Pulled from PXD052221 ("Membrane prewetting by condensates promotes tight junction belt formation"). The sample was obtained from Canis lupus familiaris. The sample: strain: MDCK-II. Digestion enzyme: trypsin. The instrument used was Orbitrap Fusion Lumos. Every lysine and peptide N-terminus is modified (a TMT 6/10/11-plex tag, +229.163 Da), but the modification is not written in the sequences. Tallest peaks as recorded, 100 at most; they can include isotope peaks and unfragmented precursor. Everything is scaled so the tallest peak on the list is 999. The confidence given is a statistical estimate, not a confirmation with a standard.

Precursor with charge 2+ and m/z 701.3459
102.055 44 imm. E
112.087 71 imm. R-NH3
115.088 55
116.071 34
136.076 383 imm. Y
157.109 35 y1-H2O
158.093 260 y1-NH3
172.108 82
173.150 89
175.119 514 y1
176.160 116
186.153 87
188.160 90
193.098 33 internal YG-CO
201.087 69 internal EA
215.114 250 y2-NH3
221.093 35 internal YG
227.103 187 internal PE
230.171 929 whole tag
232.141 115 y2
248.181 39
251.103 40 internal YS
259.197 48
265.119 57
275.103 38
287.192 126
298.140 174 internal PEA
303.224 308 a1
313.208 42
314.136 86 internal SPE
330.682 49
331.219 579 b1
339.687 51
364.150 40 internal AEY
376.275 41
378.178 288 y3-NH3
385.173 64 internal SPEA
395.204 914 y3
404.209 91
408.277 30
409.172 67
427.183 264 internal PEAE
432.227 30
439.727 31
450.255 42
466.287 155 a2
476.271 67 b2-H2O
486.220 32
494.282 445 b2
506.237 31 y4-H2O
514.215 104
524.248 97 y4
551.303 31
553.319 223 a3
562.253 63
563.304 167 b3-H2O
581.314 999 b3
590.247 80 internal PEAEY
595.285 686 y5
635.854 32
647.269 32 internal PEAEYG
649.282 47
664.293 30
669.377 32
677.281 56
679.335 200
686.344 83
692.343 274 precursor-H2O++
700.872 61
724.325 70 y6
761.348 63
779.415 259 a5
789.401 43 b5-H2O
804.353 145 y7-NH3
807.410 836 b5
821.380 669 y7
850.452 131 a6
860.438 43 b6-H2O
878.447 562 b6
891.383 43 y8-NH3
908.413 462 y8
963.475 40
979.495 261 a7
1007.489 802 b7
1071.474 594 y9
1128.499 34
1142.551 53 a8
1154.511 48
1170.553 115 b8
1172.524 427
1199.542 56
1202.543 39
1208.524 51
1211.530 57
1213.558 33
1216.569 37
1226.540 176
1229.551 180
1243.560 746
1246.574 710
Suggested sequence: TYSPEAEYGR
Conf.: high
Next best: none found
Modifications: only the fixed ones
Formula: C59[13C]4H93N14[15N]O21
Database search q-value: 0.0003
Measured neutral mass: 1400.677 Da
Order not fixed by the main ion series: none